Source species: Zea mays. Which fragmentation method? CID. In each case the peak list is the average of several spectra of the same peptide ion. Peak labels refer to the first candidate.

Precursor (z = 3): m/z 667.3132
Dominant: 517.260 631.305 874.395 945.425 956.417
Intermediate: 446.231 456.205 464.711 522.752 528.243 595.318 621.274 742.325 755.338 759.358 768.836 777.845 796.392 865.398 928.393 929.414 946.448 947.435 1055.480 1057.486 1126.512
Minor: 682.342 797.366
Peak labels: y4 (446.23), y5 +A (517.26), y6 +N (631.31), y7 +Q (759.36), y8 +D (874.40), y9 +A (945.43), y10++ +V (522.75), b6 (595.32), b7 +S (682.34), b9 +GG (796.39), b10 +C[Carbamidomethyl] (956.42), b11 +V (1055.48), b11++ (528.24), b12 +A (1126.51), b13++ +D (621.27), b15++ +QN (742.33), b16++ +A (777.85), y9-NH3 (928.39), y9-NH3++ (464.71), b16-H2O++ (768.84)
Candidate sequences:
  SLHSLGSGGC[Carbamidomethyl]VADQNAAAER (prob. 99%)
Elemental formula: C79H130N28O31S
Calculated monoisotopic mass: 1998.9178 Da
Intensity explained: 84%
Bond coverage: 10 of 19